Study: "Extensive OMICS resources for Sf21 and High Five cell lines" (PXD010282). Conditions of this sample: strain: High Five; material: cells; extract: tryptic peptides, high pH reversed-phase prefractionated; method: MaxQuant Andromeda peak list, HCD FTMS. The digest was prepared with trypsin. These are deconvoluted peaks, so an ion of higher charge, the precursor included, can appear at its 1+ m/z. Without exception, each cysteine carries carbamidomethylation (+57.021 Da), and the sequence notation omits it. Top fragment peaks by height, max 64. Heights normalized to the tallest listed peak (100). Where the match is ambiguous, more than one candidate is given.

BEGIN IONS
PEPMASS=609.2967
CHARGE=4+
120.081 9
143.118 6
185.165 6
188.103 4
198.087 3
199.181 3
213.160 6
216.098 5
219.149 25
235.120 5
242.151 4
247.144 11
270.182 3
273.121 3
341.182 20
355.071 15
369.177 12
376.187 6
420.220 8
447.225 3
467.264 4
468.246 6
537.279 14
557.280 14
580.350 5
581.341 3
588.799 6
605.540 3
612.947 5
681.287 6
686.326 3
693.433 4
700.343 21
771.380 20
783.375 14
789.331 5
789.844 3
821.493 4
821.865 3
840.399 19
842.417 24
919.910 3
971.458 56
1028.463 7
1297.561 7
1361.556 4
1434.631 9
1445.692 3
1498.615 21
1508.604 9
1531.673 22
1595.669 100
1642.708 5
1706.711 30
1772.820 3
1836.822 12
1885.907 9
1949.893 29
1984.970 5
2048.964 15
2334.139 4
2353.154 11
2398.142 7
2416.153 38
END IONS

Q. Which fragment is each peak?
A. internal IV-CO at 185.165, a2 at 188.103, b2-H2O at 198.087, internal IV at 213.160, b2 at 216.098, internal PH at 235.120, internal LQ at 242.151, internal GIV at 270.182, b3 at 273.121, b4-NH3 at 369.177, y4 at 420.220, b5-H2O at 467.264, b5-NH3 at 468.246, y5 at 557.280, b6-H2O at 580.350, y17(3+) at 612.947, y13(2+) at 681.287, y6 at 686.326, b7-H2O at 693.433, y7 at 783.375, y15-H2O(2+) at 789.331, b8-H2O at 821.493, y8 at 840.399, y10 at 1028.463, y13-CH4SO at 1297.561, y13 at 1361.556, y14 at 1498.615, y15-CH4SO at 1531.673, y15 at 1595.669, y16-NH3 at 1706.711, y17-CH4SO at 1772.820, y17 at 1836.822, y18-CH4SO at 1885.907, y18 at 1949.893, y19-CH4SO at 1984.970, y19 at 2048.964

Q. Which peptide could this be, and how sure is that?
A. QSGIVLLQPHGM(+15.99)EGMGPEHSSAR, probability 0.95; alternatively QSGIVLLQPHGMEGM(+15.99)GPEHSSAR, probability 0.05

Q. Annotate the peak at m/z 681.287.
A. m/z 681.287 is assigned as y13(2+), that is, the last 13 residues (GMEGMGPEHSSAR), charge 2+.

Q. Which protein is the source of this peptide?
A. 2-oxoglutarate dehydrogenase, mitochondrial (LOC113495459, A0A7E5VP95, Trichoplusia ni), residues 783 to 805.